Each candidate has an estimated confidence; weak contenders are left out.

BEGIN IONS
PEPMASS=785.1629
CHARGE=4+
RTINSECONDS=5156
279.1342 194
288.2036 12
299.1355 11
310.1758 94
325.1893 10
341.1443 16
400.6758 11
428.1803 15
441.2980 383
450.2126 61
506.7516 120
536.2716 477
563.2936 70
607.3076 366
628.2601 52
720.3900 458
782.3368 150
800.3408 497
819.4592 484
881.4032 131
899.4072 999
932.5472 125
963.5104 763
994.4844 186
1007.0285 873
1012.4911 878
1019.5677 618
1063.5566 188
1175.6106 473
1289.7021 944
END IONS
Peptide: DPQSAETAVLLSGATIVDQSISIVLAPEYK and a sodium ion in place of a proton (+21.982 Da), position not fixed by the fragments, 0.90
Explained peaks: y2 = 310.18; b3 = 341.14; b4 = 428.18; y4 = 536.27; y5 = 607.31; b6 = 628.26; y6 = 720.39; b8-H2O = 782.34; b8 = 800.34; y7 = 819.46; b9-H2O = 881.40; b9 = 899.41; y8 = 932.55; y18^2 = 963.51; b10-H2O = 994.48; y19^2 = 1007.03; b10 = 1012.49; y9 = 1019.57

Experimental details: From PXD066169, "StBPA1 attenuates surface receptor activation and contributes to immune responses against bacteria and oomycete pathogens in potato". The sample comes from Solanum tuberosum. Protease used: trypsin. Spectra were acquired on Q Exactive.